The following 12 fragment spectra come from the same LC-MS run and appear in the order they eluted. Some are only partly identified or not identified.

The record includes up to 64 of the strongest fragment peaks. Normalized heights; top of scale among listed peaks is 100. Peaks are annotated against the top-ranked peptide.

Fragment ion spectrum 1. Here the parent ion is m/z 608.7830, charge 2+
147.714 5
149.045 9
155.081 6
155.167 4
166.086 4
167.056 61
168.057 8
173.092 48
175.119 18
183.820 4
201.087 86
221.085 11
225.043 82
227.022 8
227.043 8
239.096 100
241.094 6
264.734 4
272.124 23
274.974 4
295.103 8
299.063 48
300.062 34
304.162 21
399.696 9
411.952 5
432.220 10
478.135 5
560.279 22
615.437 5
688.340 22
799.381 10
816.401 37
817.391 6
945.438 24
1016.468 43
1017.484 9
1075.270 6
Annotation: 175.119 (y(1) +R) | 304.162 (y(2) +E) | 432.220 (y(3) +Q) | 560.279 (y(4) +Q) | 688.340 (y(5) +Q) | 816.401 (y(6) +Q) | 945.438 (y(7) +E) | 1016.468 (y(8) +A) | 201.087 (b(2) +AE) | 272.124 (b(3) +A) | 399.696 (y(6)-H2O^2) | 173.092 (a(2))
Suggested sequence: AEAEQQQQER
Confidence in the match: 0.99
Molecular formula: C47H77N17O21
Calculated mass: 1215.5480 Da
Protein match: Phakinin (BFSP2, Q13515)

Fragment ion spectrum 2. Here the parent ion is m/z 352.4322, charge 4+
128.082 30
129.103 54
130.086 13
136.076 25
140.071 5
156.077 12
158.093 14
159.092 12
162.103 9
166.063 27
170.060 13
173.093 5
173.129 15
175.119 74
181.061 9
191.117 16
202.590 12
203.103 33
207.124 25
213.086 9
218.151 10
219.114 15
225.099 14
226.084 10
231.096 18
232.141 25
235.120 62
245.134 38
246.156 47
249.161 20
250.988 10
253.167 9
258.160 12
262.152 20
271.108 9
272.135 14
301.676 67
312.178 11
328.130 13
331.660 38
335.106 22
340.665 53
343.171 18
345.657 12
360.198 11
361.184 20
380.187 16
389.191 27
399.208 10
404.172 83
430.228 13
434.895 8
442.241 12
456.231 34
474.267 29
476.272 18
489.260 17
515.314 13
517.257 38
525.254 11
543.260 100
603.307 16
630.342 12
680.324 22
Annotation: 175.119 (y(1) +R) | 312.178 (y(2) +H) | 399.208 (y(3) +S) | 456.231 (y(4) +G) | 543.260 (y(5) +S) | 272.135 (y(5)^2) | 680.324 (y(6) +H) | 340.665 (y(6)^2) | 389.191 (y(7)^2 +P) | 404.172 (b(3) +SC[Carbamidomethyl]R) | 202.590 (b(3)^2) | 517.257 (b(4) +L) | 630.342 (b(5) +I) | 158.093 (y(1)-NH3) | 525.254 (y(5)-H2O) | 331.660 (y(6)-H2O^2) | 380.187 (y(7)-H2O^2) | 489.260 (a(4))
Suggested sequence: SC[Carbamidomethyl]RLIPHSGSHR
Confidence in the match: 0.99
Molecular formula: C57H95N23O17S
Calculated mass: 1405.6997 Da
Protein match: Gamma-crystallin D (CRYGD, P07320)

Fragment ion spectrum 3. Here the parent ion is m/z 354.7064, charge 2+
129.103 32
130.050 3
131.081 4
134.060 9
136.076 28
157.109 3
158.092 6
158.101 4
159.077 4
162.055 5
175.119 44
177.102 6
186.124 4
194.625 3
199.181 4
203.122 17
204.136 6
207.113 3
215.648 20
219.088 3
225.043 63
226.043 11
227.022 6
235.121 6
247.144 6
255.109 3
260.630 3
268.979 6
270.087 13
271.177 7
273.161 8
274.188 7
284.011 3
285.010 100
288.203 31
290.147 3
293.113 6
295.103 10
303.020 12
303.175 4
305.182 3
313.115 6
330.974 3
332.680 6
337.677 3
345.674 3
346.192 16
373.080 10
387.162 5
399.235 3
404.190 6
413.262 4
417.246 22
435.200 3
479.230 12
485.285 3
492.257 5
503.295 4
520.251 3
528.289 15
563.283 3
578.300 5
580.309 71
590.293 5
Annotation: no assignments
Suggested sequence: no confident match

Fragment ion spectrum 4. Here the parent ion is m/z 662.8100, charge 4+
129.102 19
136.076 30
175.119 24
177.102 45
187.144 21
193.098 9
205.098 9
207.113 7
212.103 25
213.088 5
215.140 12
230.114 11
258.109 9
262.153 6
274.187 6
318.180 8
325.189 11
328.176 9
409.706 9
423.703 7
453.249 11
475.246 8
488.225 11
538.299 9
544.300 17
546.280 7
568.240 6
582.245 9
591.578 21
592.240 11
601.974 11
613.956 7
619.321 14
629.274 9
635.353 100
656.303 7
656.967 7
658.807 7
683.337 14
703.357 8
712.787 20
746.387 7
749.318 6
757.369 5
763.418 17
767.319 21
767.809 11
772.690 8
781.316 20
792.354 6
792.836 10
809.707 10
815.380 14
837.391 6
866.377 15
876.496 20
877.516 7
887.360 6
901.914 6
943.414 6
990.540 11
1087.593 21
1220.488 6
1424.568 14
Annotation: 175.119 (y(1) +R) | 262.153 (y(2) +S) | 538.299 (y(4) +YL) | 635.353 (y(5) +P) | 318.180 (y(5)^2) | 763.418 (y(6) +Q) | 876.496 (y(7) +L) | 990.540 (y(8) +N) | 1087.593 (y(9) +P) | 544.300 (y(9)^2) | 757.369 (y(13)^2) | 837.391 (y(14)^2 +C[Carbamidomethyl]) | 901.914 (y(15)^2 +E) | 772.690 (y(19)^3) | 815.380 (y(20)^3 +Q) | 205.098 (b(2) +GF) | 546.280 (b(5) +QGR) | 683.337 (b(6) +H) | 423.703 (b(7)^2 +Y) | 488.225 (b(8)^2 +E) | 568.240 (b(9)^2 +C[Carbamidomethyl]) | 1424.568 (b(12) +SSD) | 712.787 (b(12)^2) | 781.316 (b(13)^2 +H) | 591.578 (b(15)^3 +PN) | 943.414 (b(16)^2 +L) | 629.274 (b(16)^3) | 746.387 (y(6)-NH3) | 177.102 (a(2)) | 212.103 (int(PN)) | 325.189 (int(PNL)) | 453.249 (int(PNLQ)) | 136.076 (immonium Y)
Suggested sequence: GFQGRHYEC[Carbamidomethyl]SSDHPNLQPYLSR
Confidence in the match: 0.99
Molecular formula: C114H166N36O36S
Calculated mass: 2647.1986 Da
Protein match: Gamma-crystallin D (CRYGD, P07320)

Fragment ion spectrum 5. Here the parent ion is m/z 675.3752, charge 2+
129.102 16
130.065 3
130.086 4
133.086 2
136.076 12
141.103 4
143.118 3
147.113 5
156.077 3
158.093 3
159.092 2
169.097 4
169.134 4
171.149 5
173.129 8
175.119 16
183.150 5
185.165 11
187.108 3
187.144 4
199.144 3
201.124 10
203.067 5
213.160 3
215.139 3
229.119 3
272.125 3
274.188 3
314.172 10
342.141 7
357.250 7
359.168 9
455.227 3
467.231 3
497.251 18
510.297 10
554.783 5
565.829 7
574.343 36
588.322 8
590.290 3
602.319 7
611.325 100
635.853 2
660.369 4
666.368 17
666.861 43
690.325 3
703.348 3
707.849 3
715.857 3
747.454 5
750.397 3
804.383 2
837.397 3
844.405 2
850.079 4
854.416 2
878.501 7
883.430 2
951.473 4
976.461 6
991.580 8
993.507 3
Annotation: 147.113 (y(1) +K) | 357.250 (y(3) +PI) | 747.454 (y(6) +SFR) | 878.501 (y(7) +M) | 991.580 (y(8) +L) | 574.343 (y(9)^2 +R) | 203.067 (b(2) +SD) | 359.168 (b(3) +R) | 690.325 (b(6) +LMS) | 837.397 (b(7) +F) | 497.251 (b(8)^2 +R) | 602.319 (b(10)^2 +PI) | 129.102 (y(1)-H2O) | 130.086 (y(1)-NH3) | 565.829 (y(9)-NH3^2) | 342.141 (b(3)-NH3) | 455.227 (b(4)-NH3) | 976.461 (b(8)-NH3) | 666.368 (precursor-H2O^2) | 666.861 (precursor-NH3^2)
Suggested sequence: SDRLMSFRPIK
Confidence in the match: 0.99
Molecular formula: C59H100N18O16S
Calculated mass: 1348.7285 Da
Protein match: Beta-crystallin B1 (CRYBB1, P53674)

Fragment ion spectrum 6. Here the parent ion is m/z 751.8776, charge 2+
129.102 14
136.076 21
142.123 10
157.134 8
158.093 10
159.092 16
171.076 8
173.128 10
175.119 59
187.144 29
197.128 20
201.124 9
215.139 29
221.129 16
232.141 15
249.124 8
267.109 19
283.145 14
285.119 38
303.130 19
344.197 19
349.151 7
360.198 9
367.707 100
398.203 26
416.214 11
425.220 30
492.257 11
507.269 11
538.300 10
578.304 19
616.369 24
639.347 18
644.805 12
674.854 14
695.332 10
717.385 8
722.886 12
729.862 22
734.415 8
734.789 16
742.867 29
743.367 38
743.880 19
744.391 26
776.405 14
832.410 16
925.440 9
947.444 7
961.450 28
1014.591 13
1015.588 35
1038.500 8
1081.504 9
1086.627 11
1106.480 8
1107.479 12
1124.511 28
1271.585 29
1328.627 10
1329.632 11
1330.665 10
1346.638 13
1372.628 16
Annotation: 175.119 (y(1) +R) | 232.141 (y(2) +G) | 360.198 (y(3) +Q) | 507.269 (y(4) +F) | 578.304 (y(5) +A) | 367.707 (y(6)^2 +R) | 425.220 (y(7)^2 +D) | 644.805 (y(10)^2 +FYE) | 695.332 (y(11)^2 +T) | 215.139 (b(2) +IT) | 925.440 (b(7)) | 1328.627 (b(11)) | 158.093 (y(1)-NH3) | 717.385 (y(6)-NH3) | 832.410 (y(7)-NH3) | 416.214 (y(7)-H2O^2) | 961.450 (y(8)-NH3) | 1124.511 (y(9)-NH3) | 1372.628 (y(11)-NH3) | 197.128 (b(2)-H2O) | 344.197 (b(3)-H2O) | 187.144 (a(2)) | 742.867 (precursor-H2O^2) | 743.367 (precursor-NH3^2) | 221.129 (int(TF-CO)) | 249.124 (int(TF)) | 136.076 (immonium Y) | 1329.632 (b(11) iso1)
Suggested sequence: ITFYEDRAFQGR
Confidence in the match: 0.99
Molecular formula: C68H99N19O20
Calculated mass: 1501.7314 Da

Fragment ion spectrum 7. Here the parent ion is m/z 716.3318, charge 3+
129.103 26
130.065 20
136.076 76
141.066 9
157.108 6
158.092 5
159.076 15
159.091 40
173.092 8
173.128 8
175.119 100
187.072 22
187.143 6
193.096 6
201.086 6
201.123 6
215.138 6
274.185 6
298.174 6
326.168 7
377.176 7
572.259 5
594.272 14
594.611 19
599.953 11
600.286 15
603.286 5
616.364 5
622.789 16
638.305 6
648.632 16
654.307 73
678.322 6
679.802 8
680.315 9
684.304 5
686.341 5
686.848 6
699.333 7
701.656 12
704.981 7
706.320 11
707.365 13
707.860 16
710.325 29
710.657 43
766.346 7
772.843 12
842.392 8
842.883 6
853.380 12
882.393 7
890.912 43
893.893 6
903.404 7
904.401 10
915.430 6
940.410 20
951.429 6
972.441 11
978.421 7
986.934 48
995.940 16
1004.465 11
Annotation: 175.119 (y(1) +R) | 377.176 (y(3) +SD) | 572.259 (y(9)^2) | 622.789 (y(10)^2 +T) | 679.802 (y(11)^2 +N) | 772.843 (y(12)^2 +W) | 599.953 (y(14)^3 +PR) | 654.307 (y(15)^3 +Y) | 187.072 (b(2) +GE) | 603.286 (b(5) +YPR) | 903.404 (b(7) +WN) | 1004.465 (b(8) +T) | 986.934 (b(16)^2) | 157.108 (y(1)-H2O) | 158.092 (y(1)-NH3) | 678.322 (y(5)-H2O) | 766.346 (y(6)-NH3) | 853.380 (y(7)-NH3) | 940.410 (y(8)-NH3) | 842.392 (y(13)-NH3^2) | 890.912 (y(14)-NH3^2) | 972.441 (y(15)-NH3^2) | 978.421 (b(16)-NH3^2) | 159.076 (a(2)) | 710.325 (precursor-H2O^3) | 710.657 (precursor-NH3^3) | 136.076 (immonium Y) | 159.091 (immonium W) | 600.286 (y(14)^3 iso1)
Suggested sequence: GEYPRWNTWSSSYRSDR
Confidence in the match: 0.90
Molecular formula: C94H131N29O30
Calculated mass: 2145.9617 Da
Protein match: Beta-crystallin B1 (CRYBB1, P53674)

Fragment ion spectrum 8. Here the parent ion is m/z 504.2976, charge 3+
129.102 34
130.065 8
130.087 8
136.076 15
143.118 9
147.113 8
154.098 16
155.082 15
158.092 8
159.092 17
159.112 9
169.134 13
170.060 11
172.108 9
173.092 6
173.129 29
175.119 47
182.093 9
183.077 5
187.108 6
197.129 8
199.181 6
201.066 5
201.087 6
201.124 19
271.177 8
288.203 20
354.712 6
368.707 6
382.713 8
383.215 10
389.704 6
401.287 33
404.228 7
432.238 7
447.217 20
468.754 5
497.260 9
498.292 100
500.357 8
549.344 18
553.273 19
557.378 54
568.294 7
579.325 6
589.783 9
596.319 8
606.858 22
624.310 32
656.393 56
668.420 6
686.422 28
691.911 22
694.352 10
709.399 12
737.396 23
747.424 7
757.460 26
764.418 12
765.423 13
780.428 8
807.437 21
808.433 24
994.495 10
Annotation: 175.119 (y(1) +R) | 288.203 (y(2) +L) | 401.287 (y(3) +L) | 500.357 (y(4) +V) | 557.378 (y(5) +G) | 686.422 (y(6) +E) | 757.460 (y(7) +A) | 549.344 (y(10)^2 +RAL) | 606.858 (y(11)^2 +D) | 656.393 (y(12)^2 +V) | 691.911 (y(13)^2 +A) | 158.092 (y(1)-NH3) | 182.093 (b(2)-H2O) | 183.077 (b(2)-NH3) | 553.273 (b(5)-NH3) | 624.310 (b(6)-NH3) | 737.396 (b(7)-NH3) | 368.707 (b(7)-H2O^2) | 808.433 (b(8)-NH3) | 404.228 (b(8)-H2O^2) | 468.754 (b(9)-H2O^2) | 994.495 (b(10)-NH3) | 497.260 (b(10)-H2O^2) | 172.108 (a(2)) | 271.177 (a(3)) | 498.292 (precursor-H2O^3) | 173.092 (int(AE-CO)) | 201.087 (int(AE))
Suggested sequence: QAVDRALAEGVLLR
Confidence in the match: 0.99
Molecular formula: C65H115N21O20
Calculated mass: 1509.8627 Da
Protein match: Glutathione synthetase (GSS, P48637)

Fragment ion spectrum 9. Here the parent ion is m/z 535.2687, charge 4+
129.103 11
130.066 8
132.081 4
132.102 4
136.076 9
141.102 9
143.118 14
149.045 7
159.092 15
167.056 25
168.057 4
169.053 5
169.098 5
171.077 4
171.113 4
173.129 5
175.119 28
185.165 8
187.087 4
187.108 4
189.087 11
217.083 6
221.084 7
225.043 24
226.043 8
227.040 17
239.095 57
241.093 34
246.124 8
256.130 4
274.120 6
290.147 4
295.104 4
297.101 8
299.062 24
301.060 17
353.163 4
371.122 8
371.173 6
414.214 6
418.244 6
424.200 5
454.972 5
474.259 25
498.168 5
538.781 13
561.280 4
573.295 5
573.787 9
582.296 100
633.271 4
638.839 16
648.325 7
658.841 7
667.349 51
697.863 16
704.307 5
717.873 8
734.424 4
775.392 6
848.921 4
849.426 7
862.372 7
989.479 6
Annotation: 175.119 (y(1) +R) | 290.147 (y(2) +D) | 418.244 (y(3) +K) | 474.259 (y(7)^2) | 538.781 (y(8)^2 +E) | 582.296 (y(9)^2 +S) | 638.839 (y(10)^2 +L) | 667.349 (y(11)^2 +G) | 717.873 (y(12)^2 +T) | 775.392 (y(13)^2 +D) | 848.921 (y(14)^2 +F) | 169.098 (b(2) +AP) | 256.130 (b(3) +S) | 704.307 (b(6) +WFD) | 862.372 (b(8) +TG) | 573.295 (y(9)-H2O^2) | 573.787 (y(9)-NH3^2) | 658.841 (y(11)-NH3^2) | 424.200 (b(4)-H2O) | 141.102 (a(2)) | 143.118 (int(GL-CO)) | 171.113 (int(GL)) | 189.087 (int(DT-CO)) | 217.083 (int(DT)) | 246.124 (int(SW-CO)) | 274.120 (int(SW)) | 353.163 (int(PSW-H2O)) | 371.173 (int(PSW)) | 633.271 (int(PSWFD)) | 159.092 (immonium W) | 849.426 (y(14)^2 iso1)
Suggested sequence: APSWFDTGLSEMRLEKDR
Confidence in the match: 0.99
Molecular formula: C93H144N26O30S
Calculated mass: 2137.0262 Da
Protein match: Alpha-crystallin B chain (CRYAB, P02511)

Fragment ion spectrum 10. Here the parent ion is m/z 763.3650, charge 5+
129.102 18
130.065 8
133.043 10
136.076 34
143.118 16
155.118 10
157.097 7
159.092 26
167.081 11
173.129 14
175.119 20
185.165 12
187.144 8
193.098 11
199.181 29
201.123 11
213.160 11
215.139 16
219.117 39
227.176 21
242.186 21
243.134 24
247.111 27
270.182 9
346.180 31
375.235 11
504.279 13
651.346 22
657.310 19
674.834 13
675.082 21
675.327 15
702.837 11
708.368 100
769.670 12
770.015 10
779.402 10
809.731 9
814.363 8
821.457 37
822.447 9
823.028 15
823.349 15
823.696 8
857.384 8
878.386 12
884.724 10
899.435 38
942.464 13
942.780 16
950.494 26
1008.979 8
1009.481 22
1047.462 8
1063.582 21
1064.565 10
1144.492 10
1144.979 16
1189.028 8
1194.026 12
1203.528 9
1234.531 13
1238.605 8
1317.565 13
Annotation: 175.119 (y(1) +R) | 375.235 (y(3) +TV) | 504.279 (y(4) +E) | 651.346 (y(5) +F) | 708.368 (y(6) +G) | 821.457 (y(7) +L) | 950.494 (y(8) +E) | 1063.582 (y(9) +L) | 247.111 (b(2) +M[Oxidation]V) | 346.180 (b(3) +V) | 823.028 (b(20)^3) | 1317.565 (b(22)-NH3^2) | 219.117 (a(2)) | 133.043 (immonium C(cam)) | 159.092 (immonium W)
Suggested sequence: M[Oxidation]VVWDEDGFQGRRHEFTAEC[Carbamidomethyl]PSVLELGFETVR
Confidence in the match: 0.90
Molecular formula: C167H250N46O53S2
Calculated mass: 3811.7723 Da
Protein match: Beta-crystallin A4 (CRYBA4, P53673)

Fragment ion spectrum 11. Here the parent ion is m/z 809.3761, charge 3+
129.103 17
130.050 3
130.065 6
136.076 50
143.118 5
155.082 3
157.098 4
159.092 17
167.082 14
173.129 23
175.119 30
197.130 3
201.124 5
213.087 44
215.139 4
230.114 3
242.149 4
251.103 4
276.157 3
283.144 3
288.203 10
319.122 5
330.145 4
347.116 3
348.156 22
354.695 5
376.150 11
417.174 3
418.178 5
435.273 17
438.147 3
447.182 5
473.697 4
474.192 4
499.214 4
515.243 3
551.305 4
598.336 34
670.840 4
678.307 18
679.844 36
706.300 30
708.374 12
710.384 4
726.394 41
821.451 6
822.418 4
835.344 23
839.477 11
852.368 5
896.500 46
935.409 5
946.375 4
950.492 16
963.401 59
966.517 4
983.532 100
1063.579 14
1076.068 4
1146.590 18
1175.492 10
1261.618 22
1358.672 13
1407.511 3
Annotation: no assignments
Suggested sequence: none found

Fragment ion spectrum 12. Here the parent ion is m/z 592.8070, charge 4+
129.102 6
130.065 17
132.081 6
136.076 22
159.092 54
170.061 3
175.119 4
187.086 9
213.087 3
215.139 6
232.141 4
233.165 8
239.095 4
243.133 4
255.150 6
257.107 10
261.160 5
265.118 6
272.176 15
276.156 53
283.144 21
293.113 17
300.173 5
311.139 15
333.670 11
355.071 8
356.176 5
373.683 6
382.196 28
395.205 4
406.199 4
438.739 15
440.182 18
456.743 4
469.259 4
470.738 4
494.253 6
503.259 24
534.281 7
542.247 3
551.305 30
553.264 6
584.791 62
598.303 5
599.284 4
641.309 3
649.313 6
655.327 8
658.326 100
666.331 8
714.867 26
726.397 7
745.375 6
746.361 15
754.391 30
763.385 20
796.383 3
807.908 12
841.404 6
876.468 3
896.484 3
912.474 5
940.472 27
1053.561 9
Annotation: no assignments
Suggested sequence: no peptide assigned

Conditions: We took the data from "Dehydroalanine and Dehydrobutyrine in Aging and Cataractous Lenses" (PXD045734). The sample is from Homo sapiens. Sample conditions: material: lens fiber cells; extract: urea-insoluble fraction; lens region: outer nucleus. Digested with trypsin. Instrument and fragmentation method: Q Exactive, HCD.